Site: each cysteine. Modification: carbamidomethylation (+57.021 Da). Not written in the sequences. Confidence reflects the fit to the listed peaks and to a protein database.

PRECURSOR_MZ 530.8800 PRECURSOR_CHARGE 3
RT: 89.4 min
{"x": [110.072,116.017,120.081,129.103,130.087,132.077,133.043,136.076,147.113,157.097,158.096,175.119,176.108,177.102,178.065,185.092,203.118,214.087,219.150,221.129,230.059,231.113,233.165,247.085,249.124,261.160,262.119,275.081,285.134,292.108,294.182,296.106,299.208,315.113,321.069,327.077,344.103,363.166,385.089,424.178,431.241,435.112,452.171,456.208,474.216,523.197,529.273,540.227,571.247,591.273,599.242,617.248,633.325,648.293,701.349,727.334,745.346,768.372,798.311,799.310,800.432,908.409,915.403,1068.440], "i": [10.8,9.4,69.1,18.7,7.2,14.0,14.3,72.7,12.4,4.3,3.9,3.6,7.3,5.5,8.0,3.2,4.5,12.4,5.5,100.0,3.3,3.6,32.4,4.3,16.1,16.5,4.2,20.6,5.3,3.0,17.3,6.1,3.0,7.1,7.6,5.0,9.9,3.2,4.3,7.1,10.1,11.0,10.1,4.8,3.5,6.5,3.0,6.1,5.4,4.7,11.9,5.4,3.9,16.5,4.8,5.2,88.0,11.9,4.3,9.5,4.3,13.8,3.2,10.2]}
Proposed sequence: TFNCCYPGCHFK 99%
Elemental formula: C69H95N19O19S3; Error: -2.0 ppm; Share of listed intensity explained: 70%; Bonds covered: 10 of 11; Precursor neutral mass: 1589.618 Da
Peak assignments:
  147.113 y1
  294.182 y2
  431.241 y3
  591.273 y4
  648.293 y5
  745.346 y6
  908.409 y7
  1068.440 y8
  249.124 b2
  363.166 b3
  523.197 b4
  129.103 y1-H2O
  130.087 y1-NH3
  231.113 b2-H2O
  221.129 a2
  247.085 NC-CO internal
  262.119 FN internal
  275.081 NC internal
  285.134 HF internal
  315.113 PGC internal
  321.069 CC internal
  435.112 NCC internal
  452.171 PGCH internal
  599.242 PGCHF internal
  110.072 Imm-H
  120.081 Imm-F
  133.043 Imm-C(cam)
  136.076 Imm-Y

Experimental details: The sample is from Homo sapiens. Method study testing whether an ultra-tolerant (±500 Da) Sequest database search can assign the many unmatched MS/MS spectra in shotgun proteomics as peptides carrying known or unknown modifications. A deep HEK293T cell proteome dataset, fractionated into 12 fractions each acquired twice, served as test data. Experimental condition: strain: HEK293T; material: cells; method: Q Exactive, data-dependent MS/MS. Cleaved with trypsin. Fragmentation by HCD.